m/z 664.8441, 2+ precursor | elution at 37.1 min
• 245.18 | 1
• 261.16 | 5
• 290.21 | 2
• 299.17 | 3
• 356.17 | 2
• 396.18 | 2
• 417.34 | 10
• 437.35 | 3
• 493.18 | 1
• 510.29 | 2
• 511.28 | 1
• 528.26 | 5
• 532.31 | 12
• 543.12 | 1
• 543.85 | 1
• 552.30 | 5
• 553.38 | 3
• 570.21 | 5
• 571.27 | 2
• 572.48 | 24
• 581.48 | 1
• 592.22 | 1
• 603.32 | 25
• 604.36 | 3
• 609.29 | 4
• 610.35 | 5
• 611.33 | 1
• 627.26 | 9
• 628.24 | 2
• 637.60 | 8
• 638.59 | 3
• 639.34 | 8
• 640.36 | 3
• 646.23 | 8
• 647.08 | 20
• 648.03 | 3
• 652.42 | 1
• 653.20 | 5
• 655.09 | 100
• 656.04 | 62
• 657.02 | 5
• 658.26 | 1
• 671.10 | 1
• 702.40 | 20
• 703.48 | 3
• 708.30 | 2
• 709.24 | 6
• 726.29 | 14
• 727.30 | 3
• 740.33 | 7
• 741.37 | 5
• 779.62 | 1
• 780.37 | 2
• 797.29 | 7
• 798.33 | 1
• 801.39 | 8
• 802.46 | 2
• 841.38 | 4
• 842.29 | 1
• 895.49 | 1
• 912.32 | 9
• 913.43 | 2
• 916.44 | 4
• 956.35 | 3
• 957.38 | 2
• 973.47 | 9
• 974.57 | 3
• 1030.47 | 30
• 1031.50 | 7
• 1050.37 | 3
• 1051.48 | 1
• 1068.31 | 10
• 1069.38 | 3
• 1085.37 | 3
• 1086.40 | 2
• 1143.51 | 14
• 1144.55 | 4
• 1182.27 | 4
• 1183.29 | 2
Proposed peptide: GQLGGDVVADGVNK
Estimated probability: 0.99
Formula: C55H93N17O21; Calculated monoisotopic mass: 1327.6732 Da; Bond coverage: 10 of 13; Order not shown by the fragments: G1-Q2, G11-V12, N13-K14
Peak assignments: y2 at 261.16; y4 at 417.34; y5 at 532.31; y6 at 603.32; y7 at 702.40; y8 at 801.39; y9 at 916.44; y10 at 973.47; y11 at 1030.47; y12 at 1143.51; y12²⁺ at 572.48; b3 at 299.17; b6 at 528.26; b7 at 627.26; b8 at 726.29; b9 at 797.29; b10 at 912.32; b12 at 1068.31; y10-NH3 at 956.35; b6-H2O at 510.29; b7-H2O at 609.29; b7-NH3 at 610.35; b8-H2O at 708.30; b8-NH3 at 709.24; b9-NH3 at 780.37; b12-H2O at 1050.37; y6 M+1 at 604.36; b7-NH3 M+1 at 611.33; b7 M+1 at 628.24; y7 M+1 at 703.48; b8 M+1 at 727.30; b9 M+1 at 798.33; y8 M+1 at 802.46; b10 M+1 at 913.43; y10-NH3 M+1 at 957.38; y10 M+1 at 974.57; y11 M+1 at 1031.50; b12 M+1 at 1069.38; y12 M+1 at 1144.55

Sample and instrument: Recorded for this sample: medium: YCFA medium. Digestion was done with trypsin. MS/MS fragmentation: CID. The fragment scans are low resolution (about ±0.5 m/z).